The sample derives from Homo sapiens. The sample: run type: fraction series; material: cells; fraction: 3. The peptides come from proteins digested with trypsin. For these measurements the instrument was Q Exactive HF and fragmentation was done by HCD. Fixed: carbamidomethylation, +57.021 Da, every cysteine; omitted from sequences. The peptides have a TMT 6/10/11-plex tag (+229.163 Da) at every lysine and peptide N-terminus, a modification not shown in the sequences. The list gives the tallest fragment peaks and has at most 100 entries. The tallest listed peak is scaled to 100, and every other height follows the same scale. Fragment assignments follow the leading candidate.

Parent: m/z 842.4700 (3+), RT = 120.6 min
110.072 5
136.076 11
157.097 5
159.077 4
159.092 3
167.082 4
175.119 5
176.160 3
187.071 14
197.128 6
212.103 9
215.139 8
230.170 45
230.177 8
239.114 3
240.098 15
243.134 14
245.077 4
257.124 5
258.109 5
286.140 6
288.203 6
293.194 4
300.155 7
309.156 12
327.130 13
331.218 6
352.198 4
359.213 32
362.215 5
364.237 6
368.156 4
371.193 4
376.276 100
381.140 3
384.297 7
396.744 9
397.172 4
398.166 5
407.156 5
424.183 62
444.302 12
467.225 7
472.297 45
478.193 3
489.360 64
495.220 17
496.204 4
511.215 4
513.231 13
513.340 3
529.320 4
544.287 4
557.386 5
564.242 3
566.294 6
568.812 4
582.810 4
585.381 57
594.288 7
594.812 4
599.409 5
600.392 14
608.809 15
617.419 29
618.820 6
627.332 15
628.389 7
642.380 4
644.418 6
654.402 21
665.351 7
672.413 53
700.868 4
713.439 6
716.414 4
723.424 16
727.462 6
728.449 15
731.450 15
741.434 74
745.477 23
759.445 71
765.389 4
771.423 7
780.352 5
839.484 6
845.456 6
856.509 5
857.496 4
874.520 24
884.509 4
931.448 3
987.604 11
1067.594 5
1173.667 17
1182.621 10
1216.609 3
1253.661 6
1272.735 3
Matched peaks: 376.276 is y(1), 489.360 is y(2), 617.419 is y(3), 745.477 is y(4), 874.520 is y(5), 987.604 is y(6), 1173.667 is y(8), 1272.735 is y(9), 359.213 is b(1), 472.297 is b(2), 585.381 is b(3), 672.413 is b(4), 759.445 is b(5), 1067.594 is b(8), 1182.621 is b(9), 1253.661 is b(10), 599.409 is y(3)-18, 600.392 is y(3)-17, 727.462 is y(4)-18, 728.449 is y(4)-17, 857.496 is y(5)-17, 654.402 is b(4)-18, 741.434 is b(5)-18, 331.218 is a(1), 444.302 is a(2), 557.386 is a(3), 644.418 is a(4), 731.450 is a(5), 157.097 is internal-VG, 159.077 is internal-DA-28, 187.071 is internal-DA, 212.103 is internal-PN, 215.139 is internal-EL-28, 240.098 is internal-EQ-18, 243.134 is internal-EL, 257.124 is internal-QQ, 258.109 is internal-EQ, 286.140 is internal-DAV, 300.155 is internal-GEL, 309.156 is internal-PPN, 327.130 is internal-PND, 371.193 is internal-LEQ, 398.166 is internal-PNDA, 424.183 is internal-PPND, 495.220 is internal-PPNDA, 594.288 is internal-PPNDAV, 230.170 is whole tag
Likeliest peptide: EILSSPPNDAVGELEQQLK, firm
Modifications: only the fixed ones
Theoretical neutral mass: 2524.3790 Da
Precursor error: +3.6 ppm
Explained intensity: 77%
Bond coverage: 15 of 18
From protein: Protein Hook homolog 1 (HOOK1, Q9UJC3)
Organism: Homo sapiens
Neutral mass: 2524.388 Da
Order not fixed by the main ion series: P6-N8, G12-E13